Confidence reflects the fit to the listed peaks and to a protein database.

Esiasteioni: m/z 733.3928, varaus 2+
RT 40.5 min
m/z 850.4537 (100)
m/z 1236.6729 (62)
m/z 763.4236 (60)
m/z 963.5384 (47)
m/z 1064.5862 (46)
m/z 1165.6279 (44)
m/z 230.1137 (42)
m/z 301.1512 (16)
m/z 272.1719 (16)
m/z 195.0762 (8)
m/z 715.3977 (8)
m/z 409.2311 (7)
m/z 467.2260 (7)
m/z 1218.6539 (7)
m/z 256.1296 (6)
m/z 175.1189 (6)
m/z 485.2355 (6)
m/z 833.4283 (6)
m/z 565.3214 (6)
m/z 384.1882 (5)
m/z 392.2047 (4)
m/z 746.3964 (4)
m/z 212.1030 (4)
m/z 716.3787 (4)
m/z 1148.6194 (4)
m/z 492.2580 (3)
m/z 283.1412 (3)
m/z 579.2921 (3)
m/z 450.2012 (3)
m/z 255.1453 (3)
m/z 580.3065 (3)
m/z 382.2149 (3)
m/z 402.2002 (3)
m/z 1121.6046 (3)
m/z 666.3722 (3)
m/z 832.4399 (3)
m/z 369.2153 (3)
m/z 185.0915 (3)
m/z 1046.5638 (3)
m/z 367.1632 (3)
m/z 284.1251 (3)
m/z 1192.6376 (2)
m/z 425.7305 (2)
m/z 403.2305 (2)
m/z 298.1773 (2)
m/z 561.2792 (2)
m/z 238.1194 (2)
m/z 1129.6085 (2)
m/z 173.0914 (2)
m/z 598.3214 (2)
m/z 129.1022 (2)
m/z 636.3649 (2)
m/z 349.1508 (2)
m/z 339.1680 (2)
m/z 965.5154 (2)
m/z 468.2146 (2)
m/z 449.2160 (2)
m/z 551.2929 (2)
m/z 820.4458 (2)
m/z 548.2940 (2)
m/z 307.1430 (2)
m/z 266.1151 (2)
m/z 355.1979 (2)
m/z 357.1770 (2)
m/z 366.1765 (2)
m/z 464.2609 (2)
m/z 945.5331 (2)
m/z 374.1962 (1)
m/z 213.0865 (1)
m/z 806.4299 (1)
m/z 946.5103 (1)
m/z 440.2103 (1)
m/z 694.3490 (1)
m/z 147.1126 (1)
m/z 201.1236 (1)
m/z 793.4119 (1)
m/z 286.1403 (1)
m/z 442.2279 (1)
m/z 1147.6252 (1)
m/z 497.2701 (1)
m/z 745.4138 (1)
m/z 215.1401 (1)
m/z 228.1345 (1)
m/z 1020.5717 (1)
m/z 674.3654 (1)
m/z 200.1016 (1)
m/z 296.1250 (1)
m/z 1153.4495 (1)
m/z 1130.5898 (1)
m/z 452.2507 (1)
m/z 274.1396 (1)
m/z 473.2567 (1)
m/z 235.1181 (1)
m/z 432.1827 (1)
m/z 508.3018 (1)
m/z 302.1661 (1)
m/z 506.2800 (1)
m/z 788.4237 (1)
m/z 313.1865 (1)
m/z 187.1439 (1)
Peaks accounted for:
173.0914	internal AT
175.1189	y1
185.0915	internal SP
187.1439	internal TI-CO
200.1016	internal QA
201.1236	internal IS
212.1030	b2-H2O
213.0865	b2-NH3
215.1401	internal TI
230.1137	b2
235.1181	internal HP
238.1194	internal PTG-H2O
255.1453	y2-NH3
256.1296	internal PTG
272.1719	y2
274.1396	internal ATT
283.1412	b3-H2O
284.1251	b3-NH3
286.1403	internal SPT
298.1773	internal ISP
301.1512	b3
355.1979	internal PTGV
382.2149	y7++
384.1882	b4-H2O
392.2047	y3-NH3
402.2002	b4
409.2311	y3
425.7305	y8++
485.2355	b5-H2O
492.2580	internal PTGVH
508.3018	y4
548.2940	y5-NH3
565.3214	y5
598.3214	b6-H2O
666.3722	y6
745.4138	y7-H2O
746.3964	y7-NH3
763.4236	y7
832.4399	y8-H2O
833.4283	y8-NH3
850.4537	y8
945.5331	y9-H2O
946.5103	y9-NH3
963.5384	y9
1064.5862	y10
1147.6252	y11-H2O
1165.6279	y11
1218.6539	y12-H2O
1236.6729	y12
Plausible peptides:
#1 TQATTISPTGVHPR	99%
Matched intensity: 83%
Bonds covered: 12 of 13
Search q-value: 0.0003
Protein: MICOS complex subunit MIC13 (g.11060, A0A1B6GB62)
Measured neutral mass: 1464.771 Da
Termini: one end was not made by the enzyme
Order not fixed by the main ion series: T1-Q2

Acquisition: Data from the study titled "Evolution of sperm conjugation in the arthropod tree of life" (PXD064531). Recorded for this sample: organism: Cuerna striata; material: spermatostyles (pooled from several males); extract: SDS-PAGE gel slice, in-gel tryptic digest; fraction: gel slice 4. The proteins underwent trypsin digestion. MS/MS acquired on Orbitrap Fusion Lumos.